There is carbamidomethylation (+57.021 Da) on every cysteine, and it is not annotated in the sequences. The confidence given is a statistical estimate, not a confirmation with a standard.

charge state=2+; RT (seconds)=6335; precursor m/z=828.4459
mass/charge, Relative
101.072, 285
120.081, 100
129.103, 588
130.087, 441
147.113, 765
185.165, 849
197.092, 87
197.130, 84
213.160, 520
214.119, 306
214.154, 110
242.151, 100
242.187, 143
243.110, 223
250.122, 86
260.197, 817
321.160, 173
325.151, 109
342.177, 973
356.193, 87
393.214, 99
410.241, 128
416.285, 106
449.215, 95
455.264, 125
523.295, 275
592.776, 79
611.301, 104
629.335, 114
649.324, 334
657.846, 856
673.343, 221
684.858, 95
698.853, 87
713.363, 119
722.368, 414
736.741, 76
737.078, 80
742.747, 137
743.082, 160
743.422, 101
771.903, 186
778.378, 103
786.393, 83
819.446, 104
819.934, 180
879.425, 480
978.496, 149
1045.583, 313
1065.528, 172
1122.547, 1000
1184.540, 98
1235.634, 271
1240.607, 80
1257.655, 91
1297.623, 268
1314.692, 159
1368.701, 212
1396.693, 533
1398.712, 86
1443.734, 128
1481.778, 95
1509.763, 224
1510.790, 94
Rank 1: LVEGPDVREMNGVLK
Confidence: 0.99
Calculated mass: 1654.8712 Da
Error: +3.6 ppm
Share of listed intensity explained: 59%
Bond coverage: 9 of 14
Protein's organism: Homo sapiens
Neutral mass: 1654.877 Da
Stretches of unproven order: P5-D6, V7-N11
Explained peaks:
129.10	y1-H2O+
130.09	y1-NH3+
147.11	y1+
185.17	a2+
213.16	b2+
242.19	y2-H2O+
260.20	y2+
416.29	y4+
523.30	y9++
611.30	b6+
629.34	y11++
649.32	b12++
657.85	y12++
698.85	b13++
713.36	y13-H2O++
722.37	y13++
771.90	y14++
819.45	precursor-H2O++
819.93	precursor-NH3++
978.50	b9-NH3+
1045.58	y9+
1240.61	b11+
1257.66	y11+
1297.62	b12+
1314.69	y12+
1368.70	a13+
1396.69	b13+
1443.73	y13+
1481.78	a14+
1509.76	b14+

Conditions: Derived from Homo sapiens. Sample details: method: Q Exactive, LC-MS/MS. Proteolytic enzyme: trypsin. MS2 fragmentation method: HCD.